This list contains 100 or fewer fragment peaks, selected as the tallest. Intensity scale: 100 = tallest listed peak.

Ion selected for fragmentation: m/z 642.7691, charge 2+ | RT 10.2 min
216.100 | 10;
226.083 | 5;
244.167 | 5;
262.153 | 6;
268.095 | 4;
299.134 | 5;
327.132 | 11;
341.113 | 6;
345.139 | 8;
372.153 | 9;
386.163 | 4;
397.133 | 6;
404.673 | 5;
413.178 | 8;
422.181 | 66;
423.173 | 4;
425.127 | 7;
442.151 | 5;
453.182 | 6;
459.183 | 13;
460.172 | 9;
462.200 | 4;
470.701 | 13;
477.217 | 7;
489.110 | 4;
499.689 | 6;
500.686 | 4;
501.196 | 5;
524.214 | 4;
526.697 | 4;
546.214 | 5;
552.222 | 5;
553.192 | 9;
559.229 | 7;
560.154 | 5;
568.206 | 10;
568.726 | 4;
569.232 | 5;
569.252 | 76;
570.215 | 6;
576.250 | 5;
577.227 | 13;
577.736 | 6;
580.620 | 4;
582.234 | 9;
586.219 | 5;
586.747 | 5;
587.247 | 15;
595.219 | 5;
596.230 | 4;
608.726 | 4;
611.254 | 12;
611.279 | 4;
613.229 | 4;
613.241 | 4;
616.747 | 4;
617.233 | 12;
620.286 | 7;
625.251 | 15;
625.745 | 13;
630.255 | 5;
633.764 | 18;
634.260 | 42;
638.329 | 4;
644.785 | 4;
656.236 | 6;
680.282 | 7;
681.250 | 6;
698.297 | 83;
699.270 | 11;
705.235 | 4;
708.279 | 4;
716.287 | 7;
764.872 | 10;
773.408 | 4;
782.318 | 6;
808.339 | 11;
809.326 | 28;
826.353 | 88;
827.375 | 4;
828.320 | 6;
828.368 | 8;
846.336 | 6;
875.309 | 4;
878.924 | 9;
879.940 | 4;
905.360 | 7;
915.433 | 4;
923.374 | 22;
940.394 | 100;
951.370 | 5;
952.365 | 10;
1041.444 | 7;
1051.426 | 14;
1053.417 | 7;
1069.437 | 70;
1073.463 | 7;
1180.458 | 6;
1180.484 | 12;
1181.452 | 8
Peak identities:
y2 +SR 262.153
y3 +C(+57.02) 422.181
y4 +F 569.252
y5 +E 698.297
y6 +Q 826.353
y7 +N 940.394
y7++ 470.701
y8 +E 1069.437
b2 +NT 216.100
b3 +E 345.139
b4 +N 459.183
b5 +Q 587.247
b6 +E 716.287
y4-NH3 552.222
y5-H2O 680.282
y6-H2O 808.339
y6-NH3 809.326
y6-H2O++ 404.673
y7-NH3 923.374
y8-H2O 1051.426
y9-NH3++ 577.227
b3-H2O 327.132
b4-NH3 442.151
b5-H2O 569.232
b5-NH3 570.215
b6-NH3 699.270
b7-NH3 846.336
precursor-H2O++ 633.764
precursor-NH3++ 634.260
internal-ENQ 372.153
internal-ENQE 501.196
Candidate sequences:
1) NTENQEFC(+57.02)SR - 0.99
Modifications: carbamidomethylation on C8
Chemical formula: C50H77N17O21S
Precursor error: +2.8 ppm
Bonds covered: 7 of 9
Neutral mass: 1283.524 Da
Residues whose order the peaks leave open: N1-T2, S9-R10

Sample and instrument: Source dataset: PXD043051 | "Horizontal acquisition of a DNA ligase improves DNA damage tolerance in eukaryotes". Source species: Adineta vaga. Conditions of this sample: material: whole animal soluble protein extract. Peptides were generated by digestion with trypsin. Mass spectrometer used: timsTOF Pro.